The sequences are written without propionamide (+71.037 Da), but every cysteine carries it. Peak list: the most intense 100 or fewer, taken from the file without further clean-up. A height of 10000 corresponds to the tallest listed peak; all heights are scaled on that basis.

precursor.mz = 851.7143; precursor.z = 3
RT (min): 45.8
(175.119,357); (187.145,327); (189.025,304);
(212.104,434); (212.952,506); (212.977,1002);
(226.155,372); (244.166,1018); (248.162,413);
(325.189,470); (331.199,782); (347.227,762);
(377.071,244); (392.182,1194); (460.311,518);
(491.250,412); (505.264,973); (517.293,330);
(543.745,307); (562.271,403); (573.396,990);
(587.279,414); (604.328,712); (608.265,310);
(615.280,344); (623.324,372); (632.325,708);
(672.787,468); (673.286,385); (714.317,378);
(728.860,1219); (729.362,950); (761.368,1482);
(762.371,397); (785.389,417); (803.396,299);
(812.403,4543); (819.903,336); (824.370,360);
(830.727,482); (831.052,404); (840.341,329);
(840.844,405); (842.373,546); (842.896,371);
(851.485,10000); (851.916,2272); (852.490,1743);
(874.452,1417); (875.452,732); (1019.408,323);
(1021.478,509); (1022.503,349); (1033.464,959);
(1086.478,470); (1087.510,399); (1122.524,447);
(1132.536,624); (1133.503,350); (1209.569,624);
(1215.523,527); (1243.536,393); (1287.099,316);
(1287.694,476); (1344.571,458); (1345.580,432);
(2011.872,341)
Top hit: SKDHFGLEGDEESTM(ox)LEDSVSPK (almost certain, 99%)
Modifications: oxidation on M15; Precursor mass error: -0.5 ppm; Matched intensity: 26%; Bond coverage: 13 of 22; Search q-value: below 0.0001; Protein: Talin 1 (TLN1, A0AAA9RW41); Organism: Bos taurus
Ion assignments:
- 226.155: y2-H2O
- 244.166: y2
- 331.199: y3
- 517.293: y5
- 543.745: b10(2+)
- 608.265: b11(2+)
- 615.280: b5
- 632.325: y6
- 672.787: b12(2+)
- 673.286: b12(2+) iso1
- 761.368: y7
- 762.371: y7 iso1
- 785.389: b7
- 840.341: b15(2+)
- 840.844: b15(2+) iso1
- 874.452: y8
- 875.452: y8 iso1
- 1021.478: y9
- 1086.478: b10
- 1122.524: y10
- 1209.569: y11
- 1215.523: b11
- 1344.571: b12
- 1345.580: b12 iso1

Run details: Origin (species): Bos taurus. Sample conditions: strain: German Holstein; material: kidney cortex and medulla; medium: total mixed ration, 15% crude protein. Proteolysis was carried out with trypsin. Instrument | Q Exactive HF.